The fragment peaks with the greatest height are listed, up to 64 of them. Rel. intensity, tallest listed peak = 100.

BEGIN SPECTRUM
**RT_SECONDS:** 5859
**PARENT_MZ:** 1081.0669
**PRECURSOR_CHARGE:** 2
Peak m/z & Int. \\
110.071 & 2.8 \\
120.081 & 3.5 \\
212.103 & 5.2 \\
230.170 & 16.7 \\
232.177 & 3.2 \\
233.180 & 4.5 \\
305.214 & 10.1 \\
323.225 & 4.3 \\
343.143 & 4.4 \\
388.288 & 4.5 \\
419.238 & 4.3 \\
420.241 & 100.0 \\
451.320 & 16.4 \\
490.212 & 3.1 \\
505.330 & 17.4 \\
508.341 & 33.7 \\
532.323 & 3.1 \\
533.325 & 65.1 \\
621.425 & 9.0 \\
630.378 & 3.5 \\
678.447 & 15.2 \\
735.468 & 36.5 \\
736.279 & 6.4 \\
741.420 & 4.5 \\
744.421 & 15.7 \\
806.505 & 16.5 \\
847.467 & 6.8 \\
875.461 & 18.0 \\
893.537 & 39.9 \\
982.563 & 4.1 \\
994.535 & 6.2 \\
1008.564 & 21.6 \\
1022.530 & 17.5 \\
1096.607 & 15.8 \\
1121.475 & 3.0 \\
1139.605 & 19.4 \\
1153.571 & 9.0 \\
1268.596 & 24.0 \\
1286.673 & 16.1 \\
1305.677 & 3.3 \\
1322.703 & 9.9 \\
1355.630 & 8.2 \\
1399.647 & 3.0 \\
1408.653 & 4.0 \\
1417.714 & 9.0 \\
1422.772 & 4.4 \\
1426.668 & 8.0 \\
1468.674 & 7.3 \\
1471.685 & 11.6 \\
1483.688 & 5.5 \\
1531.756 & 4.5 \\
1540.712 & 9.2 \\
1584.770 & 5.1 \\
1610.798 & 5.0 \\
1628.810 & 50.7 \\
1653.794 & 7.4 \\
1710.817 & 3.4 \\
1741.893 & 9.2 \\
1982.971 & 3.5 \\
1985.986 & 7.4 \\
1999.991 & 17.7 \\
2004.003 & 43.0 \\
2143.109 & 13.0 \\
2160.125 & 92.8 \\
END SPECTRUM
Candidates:
1) [TMTpro]-DIPNMFMDSAGGLGK[TMTpro]	confident
Modifications: a TMTpro tag on the N-terminus and a TMTpro tag on K15
Precursor mass error: -0.6 ppm
Intensity explained: 69%
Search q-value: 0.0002
Protein: Erlin-2 (Erlin2, B5DEH2)
Protein's organism: Rattus norvegicus
Identified fragments:
ion	m/z
immonium F	120.081
PN internal	212.103
cleaved tag	305.214
PNM internal	343.143
b1	420.241
y1	451.320
PNMF internal	490.212
a2	505.330
y2	508.341
b2	533.325
y3	621.425
b3	630.378
y4	678.447
y5	735.468
PNMFMD internal	736.279
b4	744.421
y6	806.505
a5	847.467
b5	875.461
y7	893.537
a6	994.535
y8	1008.564
b6	1022.530
y9	1139.605
b7	1153.571
b8	1268.596
y10	1286.673
b9	1355.630
b10-H2O	1408.653
y11	1417.714
b10	1426.668
b11	1483.688
y12	1531.756
b12	1540.712
y13-H2O	1610.798
y13	1628.810
b13	1653.794
b14	1710.817
y14	1741.893

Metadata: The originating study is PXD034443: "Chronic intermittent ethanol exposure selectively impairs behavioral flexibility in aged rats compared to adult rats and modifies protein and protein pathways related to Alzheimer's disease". organism=Rattus norvegicus. Conditions of this sample: material: hippocampus; time: young adult (8 weeks old at start); tmt mix: ethanol gavage and water gavage rats; fraction: 8. Proteins were cut into peptides with trypsin. The experiment used Q Exactive HF as its mass spectrometer.